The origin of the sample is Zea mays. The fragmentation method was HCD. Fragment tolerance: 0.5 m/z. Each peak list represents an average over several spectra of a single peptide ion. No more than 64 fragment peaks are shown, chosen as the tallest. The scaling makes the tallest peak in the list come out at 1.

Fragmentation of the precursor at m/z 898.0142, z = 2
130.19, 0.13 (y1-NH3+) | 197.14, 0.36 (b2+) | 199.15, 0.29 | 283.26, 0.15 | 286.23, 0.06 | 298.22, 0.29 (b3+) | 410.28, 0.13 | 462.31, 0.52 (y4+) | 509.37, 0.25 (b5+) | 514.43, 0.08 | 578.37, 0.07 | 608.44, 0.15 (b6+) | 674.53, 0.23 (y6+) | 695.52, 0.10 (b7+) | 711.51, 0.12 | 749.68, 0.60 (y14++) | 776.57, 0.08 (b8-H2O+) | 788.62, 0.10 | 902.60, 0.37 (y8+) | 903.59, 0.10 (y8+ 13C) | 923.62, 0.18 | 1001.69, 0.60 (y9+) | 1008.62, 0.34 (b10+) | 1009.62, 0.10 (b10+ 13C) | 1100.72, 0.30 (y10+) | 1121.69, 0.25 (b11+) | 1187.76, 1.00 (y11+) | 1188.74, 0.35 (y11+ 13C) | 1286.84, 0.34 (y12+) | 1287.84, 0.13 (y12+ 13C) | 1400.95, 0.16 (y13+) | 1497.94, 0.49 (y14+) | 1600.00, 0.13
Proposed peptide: VPTPNVSVVDLVIN(deam)TVK (very high, 99%)
Modified residues: deamidation on N14; Molecular formula: C81H139N19O26; Theoretical neutral mass: 1794.0139 Da; Backbone bonds with an ion: 11 of 16